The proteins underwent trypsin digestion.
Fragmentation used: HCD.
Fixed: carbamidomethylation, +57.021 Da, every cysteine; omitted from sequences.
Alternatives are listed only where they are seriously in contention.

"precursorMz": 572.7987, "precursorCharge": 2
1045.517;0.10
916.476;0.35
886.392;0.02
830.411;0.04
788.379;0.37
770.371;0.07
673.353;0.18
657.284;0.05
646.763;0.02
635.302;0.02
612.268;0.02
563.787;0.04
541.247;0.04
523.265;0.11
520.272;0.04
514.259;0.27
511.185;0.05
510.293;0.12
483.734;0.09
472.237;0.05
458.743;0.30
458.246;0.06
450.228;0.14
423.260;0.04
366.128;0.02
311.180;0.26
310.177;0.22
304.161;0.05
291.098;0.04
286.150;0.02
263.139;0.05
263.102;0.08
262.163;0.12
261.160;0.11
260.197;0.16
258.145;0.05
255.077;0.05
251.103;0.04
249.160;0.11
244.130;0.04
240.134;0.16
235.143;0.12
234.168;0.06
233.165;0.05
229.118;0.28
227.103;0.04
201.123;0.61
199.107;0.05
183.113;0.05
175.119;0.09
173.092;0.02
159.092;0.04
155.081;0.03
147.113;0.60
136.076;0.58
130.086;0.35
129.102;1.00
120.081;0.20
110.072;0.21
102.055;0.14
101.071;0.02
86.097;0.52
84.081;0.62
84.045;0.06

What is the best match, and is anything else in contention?
1) VEKDYSYLK, 0.99

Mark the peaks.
{"84.045": "E-H2O immonium", "84.081": "K-NH3 immonium", "86.097": "L/I immonium", "102.055": "E immonium", "129.102": "y1-H2O", "130.086": "y1-NH3", "136.076": "Y immonium", "147.113": "y1", "201.123": "a2", "229.118": "b2", "240.134": "int. EK-H2O", "244.130": "int. KD", "251.103": "int. YS", "258.145": "int. EK", "260.197": "y2", "366.128": "int. DYS", "423.260": "y3", "450.228": "y7-NH3^2+", "458.743": "y7^2+", "472.237": "b4", "510.293": "y4", "514.259": "y8-H2O^2+", "523.265": "y8^2+", "563.787": "precursor-H2O^2+", "635.302": "b5", "673.353": "y5", "770.371": "y6-H2O", "788.379": "y6", "916.476": "y7", "1045.517": "y8"}

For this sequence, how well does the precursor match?
The computed m/z is 572.7979; the error is therefore +1.4 ppm.

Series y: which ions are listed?
y1, y2, y3, y4, y5, y6, y7 and y8.